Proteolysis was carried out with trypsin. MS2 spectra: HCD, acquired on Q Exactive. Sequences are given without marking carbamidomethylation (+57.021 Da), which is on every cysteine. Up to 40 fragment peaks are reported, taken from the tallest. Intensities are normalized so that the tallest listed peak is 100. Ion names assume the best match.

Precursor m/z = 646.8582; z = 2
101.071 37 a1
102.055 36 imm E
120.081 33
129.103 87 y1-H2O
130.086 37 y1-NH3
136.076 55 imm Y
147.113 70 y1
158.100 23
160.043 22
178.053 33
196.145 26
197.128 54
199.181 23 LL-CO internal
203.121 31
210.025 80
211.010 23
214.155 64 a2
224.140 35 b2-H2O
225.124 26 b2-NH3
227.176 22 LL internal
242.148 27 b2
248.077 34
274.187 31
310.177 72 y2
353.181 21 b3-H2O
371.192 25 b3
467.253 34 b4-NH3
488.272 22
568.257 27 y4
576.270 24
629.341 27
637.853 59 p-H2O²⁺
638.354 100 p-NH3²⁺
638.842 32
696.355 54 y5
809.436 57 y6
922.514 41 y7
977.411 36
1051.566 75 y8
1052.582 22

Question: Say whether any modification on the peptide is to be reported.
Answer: None to report.

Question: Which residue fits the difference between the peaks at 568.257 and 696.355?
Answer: Observed difference: 128.098. Matching residue: lysine (K). Residue mass: 128.095.

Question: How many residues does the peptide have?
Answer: A total of 10 residues.

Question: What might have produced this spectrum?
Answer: QLELLKEEYK
Match confidence: 0.99

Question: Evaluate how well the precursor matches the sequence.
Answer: Against the calculated m/z of 646.8585, the error is -0.4 ppm.